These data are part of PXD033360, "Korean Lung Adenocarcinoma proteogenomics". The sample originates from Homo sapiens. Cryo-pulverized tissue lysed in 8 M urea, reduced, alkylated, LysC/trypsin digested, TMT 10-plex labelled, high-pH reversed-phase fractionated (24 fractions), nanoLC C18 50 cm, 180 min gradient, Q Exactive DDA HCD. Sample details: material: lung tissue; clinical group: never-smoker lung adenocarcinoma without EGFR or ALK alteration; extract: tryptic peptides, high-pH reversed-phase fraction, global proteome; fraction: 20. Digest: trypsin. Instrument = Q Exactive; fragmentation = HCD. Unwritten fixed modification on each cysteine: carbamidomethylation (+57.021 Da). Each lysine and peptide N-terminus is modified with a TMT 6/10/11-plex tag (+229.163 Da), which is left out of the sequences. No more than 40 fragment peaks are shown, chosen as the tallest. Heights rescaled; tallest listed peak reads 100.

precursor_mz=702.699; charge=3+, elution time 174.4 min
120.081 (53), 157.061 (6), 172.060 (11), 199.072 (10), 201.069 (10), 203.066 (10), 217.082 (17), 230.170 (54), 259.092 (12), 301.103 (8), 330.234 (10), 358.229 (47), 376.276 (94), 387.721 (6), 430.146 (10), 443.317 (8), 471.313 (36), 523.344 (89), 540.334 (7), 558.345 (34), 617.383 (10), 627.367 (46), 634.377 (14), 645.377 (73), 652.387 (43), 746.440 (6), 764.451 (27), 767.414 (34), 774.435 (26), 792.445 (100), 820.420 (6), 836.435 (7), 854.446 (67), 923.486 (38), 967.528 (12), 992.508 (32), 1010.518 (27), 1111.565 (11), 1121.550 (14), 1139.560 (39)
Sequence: QISSFMSEISDEFK, probability 99%
Mods: only the fixed ones; Chemical formula: C88[13C]8H150N18[15N]2O30S; Theoretical neutral mass: 2105.0757 Da; Protein: Coatomer subunit gamma-1 (COPG1, Q9Y678); Position in protein: 363-376; Observed mass: 2105.075 Da; Order taken from the database: none
Fragment matches:
792.445  b5
376.276  y1
523.344  y2
645.377  b4
854.446  y5
230.170  cleaved tag
120.081  F immonium
358.229  b1
627.367  b4-18
652.387  y3
1139.560  b8
923.486  b6
471.313  b2
767.414  y4
558.345  b3
992.508  b7-18
764.451  a5
1010.518  b7
774.435  b5-18
217.082  int SE
1121.550  b8-18
634.377  y3-18
967.528  y6
1111.565  a8
203.066  int SD
199.072  int SE-18
617.383  a4
330.234  a1
443.317  a2
836.435  y5-18
540.334  b3-18